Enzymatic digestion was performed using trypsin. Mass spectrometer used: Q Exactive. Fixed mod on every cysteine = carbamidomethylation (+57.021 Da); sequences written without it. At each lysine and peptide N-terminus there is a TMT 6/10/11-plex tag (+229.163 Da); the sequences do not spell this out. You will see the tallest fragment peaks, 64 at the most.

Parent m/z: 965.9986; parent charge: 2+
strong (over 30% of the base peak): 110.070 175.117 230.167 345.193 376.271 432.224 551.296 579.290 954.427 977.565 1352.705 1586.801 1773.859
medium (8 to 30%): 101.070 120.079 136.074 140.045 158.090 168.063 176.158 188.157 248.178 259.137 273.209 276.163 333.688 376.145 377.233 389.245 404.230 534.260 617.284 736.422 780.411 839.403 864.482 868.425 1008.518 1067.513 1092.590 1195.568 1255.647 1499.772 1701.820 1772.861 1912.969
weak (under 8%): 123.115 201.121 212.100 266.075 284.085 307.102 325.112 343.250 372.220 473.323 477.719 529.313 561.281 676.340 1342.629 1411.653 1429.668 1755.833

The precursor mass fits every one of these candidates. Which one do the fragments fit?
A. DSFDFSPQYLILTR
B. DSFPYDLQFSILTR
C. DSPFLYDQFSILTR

Select B (DSFPYDLQFSILTR). A count of matched b and y ions gives 10 for A, 21 for B and 15 for C.

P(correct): 90%
Fragment matches: 230.167 intact tag, 1352.705 y11, 977.565 y8, 579.290 b3, 954.427 b6, 345.193 b1, 551.296 a3, 432.224 b2, 175.117 y1, 1586.801 y13, 120.079 imm(F), 404.230 a2, 1499.772 y12, 1195.568 b8, 1067.513 b7, 376.145 internal PYD, 1255.647 y10, 136.074 imm(Y), 158.090 y1-NH3, 101.070 imm(Q), 259.137 y2-NH3, 864.482 y7, 1092.590 y9, 389.245 y3, 839.403 b5, 736.422 y6, 276.163 y2, 617.284 internal PYDLQ, 201.121 internal SI, 1342.629 b9, 561.281 b3-H2O, 1411.653 b10-H2O, 676.340 b4, 1429.668 b10, 372.220 y3-NH3